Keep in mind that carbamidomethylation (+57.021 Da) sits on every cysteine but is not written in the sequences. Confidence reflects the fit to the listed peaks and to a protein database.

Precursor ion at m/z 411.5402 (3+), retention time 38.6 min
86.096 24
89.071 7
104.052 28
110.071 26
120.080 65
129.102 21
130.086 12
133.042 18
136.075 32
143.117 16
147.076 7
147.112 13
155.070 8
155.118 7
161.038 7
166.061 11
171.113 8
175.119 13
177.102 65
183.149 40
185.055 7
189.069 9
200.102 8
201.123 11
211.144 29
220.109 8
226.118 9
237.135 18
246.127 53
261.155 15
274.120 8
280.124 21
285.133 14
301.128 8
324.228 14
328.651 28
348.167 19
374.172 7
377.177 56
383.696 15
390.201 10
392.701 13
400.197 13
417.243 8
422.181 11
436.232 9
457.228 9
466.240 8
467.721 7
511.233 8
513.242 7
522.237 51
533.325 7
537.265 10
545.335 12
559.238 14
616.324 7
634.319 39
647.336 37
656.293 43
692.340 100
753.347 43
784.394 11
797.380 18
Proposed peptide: AQVHYPFENK (very high, 99%)
PTMs: none
Formula: C57H81N15O16
Calculated monoisotopic mass: 1231.5986 Da
Share of listed intensity explained: 24%
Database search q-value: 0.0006
Taxon: Homo sapiens
Cleavage: one end was not made by the enzyme
Stretches of unproven order: A1-Q2
Ion assignments: 110.071 = Imm-H | 120.080 = Imm-F | 129.102 = y_1-H2O | 130.086 = y_1-NH3 | 136.075 = Imm-Y | 147.112 = y_1 | 200.102 = b_2 | 261.155 = y_2 | 374.172 = int(PFE) | 390.201 = y_3 | 400.197 = int(VHY) | 436.232 = b_4 | 467.721 = y_7(2+) | 537.265 = y_4 | 634.319 = y_5 | 797.380 = y_6

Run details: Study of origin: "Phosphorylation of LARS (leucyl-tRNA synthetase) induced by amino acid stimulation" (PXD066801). This sample is of Homo sapiens origin. Conditions of this sample: strain: HEK293T; material: cells; genotype: overexpression of FLAG-tagged LARS; extract: anti-FLAG affinity purification, in-gel digest of LARS band. Proteolytic enzyme: trypsin. Measured on Orbitrap Eclipse.